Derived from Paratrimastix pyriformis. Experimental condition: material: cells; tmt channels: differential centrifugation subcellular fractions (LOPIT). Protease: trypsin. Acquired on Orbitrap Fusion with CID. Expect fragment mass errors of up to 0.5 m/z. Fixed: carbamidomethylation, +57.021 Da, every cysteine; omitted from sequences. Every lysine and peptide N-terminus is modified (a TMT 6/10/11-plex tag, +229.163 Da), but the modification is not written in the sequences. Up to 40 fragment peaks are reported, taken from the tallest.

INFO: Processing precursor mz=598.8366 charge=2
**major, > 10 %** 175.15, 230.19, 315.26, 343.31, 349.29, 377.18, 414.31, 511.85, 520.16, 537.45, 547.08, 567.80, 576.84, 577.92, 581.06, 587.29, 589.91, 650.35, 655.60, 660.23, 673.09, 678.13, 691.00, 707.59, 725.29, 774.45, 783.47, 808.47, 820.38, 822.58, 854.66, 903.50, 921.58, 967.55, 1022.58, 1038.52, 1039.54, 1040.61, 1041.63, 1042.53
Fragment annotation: 175.15: y(1), 660.23: y(6), 820.38: y(7), 377.18: b(1), 537.45: b(2), 650.35: b(3), 707.59: b(4), 808.47: b(5), 921.58: b(6), 1022.58: b(7), 903.50: b(6)-H2O, 349.29: a(1), 589.91: precursor-H2O^2+
Proposed peptides:
1) FCIGTLTR (0.99)
Modifications: only the fixed ones; Formula: C50[13C]4H90N13[15N]O14S; Theoretical neutral mass: 1195.6586 Da; Mass error: +0.0 ppm; Explained intensity: 32%; Backbone bonds with an ion: 7 of 7; Residues whose order the peaks leave open: none